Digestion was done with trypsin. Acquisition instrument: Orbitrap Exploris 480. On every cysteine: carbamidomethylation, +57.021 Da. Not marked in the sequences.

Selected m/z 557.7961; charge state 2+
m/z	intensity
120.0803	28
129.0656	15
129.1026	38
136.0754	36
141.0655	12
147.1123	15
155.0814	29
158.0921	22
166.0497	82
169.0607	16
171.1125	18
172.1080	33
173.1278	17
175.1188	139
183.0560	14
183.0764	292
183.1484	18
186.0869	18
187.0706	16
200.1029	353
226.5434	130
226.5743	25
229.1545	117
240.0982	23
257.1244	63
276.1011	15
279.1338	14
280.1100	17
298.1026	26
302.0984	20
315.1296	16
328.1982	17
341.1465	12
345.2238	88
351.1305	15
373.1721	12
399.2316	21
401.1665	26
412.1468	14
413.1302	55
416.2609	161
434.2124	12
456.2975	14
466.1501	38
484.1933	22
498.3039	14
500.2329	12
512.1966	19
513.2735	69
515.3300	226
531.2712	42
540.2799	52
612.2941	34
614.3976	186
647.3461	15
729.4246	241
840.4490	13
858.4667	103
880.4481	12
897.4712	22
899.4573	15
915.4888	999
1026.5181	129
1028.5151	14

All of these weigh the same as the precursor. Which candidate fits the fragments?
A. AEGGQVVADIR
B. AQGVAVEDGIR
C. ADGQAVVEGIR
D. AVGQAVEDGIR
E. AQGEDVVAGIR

E, sequence AQGEDVVAGIR. Ion types: b and y; matched: 2 for A, 6 for B, 3 for C, 3 for D and 10 for E.

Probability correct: 99%
Fragment matches: internal AG 129.07; y1-NH3 158.09; internal GE-H2O 169.06; internal VA 171.11; a2 172.11; y1 175.12; b2-NH3 183.08; internal QG 186.09; internal GE 187.07; b2 200.10; b3-NH3 240.10; b3 257.12; internal GED 302.10; internal QGE 315.13; y3-NH3 328.20; y3 345.22; y4-NH3 399.23; internal GEDV 401.17; y4 416.26; y5-NH3 498.30; y10-H2O^2 513.27; y5 515.33; y6 614.40; y7 729.42; y8-H2O 840.45; y8 858.47; y9-H2O 897.47; y9 915.49; y10-NH3 1026.52